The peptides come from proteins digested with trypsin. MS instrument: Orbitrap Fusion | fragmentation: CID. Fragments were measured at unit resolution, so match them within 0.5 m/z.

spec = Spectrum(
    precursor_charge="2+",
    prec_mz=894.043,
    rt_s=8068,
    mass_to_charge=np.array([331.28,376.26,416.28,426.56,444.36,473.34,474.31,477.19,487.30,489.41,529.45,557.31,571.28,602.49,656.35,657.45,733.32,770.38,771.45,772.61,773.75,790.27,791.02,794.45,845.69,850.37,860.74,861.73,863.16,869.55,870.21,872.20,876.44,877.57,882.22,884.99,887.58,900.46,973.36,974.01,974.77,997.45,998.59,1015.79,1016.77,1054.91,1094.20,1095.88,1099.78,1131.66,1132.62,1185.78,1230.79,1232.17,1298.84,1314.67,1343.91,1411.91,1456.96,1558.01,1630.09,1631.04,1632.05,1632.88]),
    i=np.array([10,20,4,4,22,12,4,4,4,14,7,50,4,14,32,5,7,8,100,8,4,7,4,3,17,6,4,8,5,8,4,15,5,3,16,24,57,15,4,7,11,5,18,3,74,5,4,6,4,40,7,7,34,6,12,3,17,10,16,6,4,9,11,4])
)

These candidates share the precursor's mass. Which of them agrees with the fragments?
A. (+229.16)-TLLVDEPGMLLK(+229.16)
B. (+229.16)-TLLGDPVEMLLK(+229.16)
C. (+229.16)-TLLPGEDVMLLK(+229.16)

Pick A, (+229.16)-TLLVDEPGMLLK(+229.16). How many b and y ions match? 22 for A, 15 for B and 15 for C.

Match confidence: almost certain
Annotation:
* 331.28 = b1
* 376.26 = y1
* 416.28 = a2
* 444.36 = b2
* 489.41 = y2
* 529.45 = a3
* 557.31 = b3
* 602.49 = y3
* 656.35 = b4
* 657.45 = b4 M+1
* 771.45 = b5
* 869.55 = y6-H2O
* 884.99 = prec-H2O^2
* 887.58 = y6
* 900.46 = b6
* 997.45 = b7
* 998.59 = y7-H2O
* 1016.77 = y7
* 1131.66 = y8
* 1132.62 = y8 M+1
* 1185.78 = b9
* 1230.79 = y9
* 1298.84 = b10
* 1343.91 = y10
* 1411.91 = b11
* 1456.96 = y11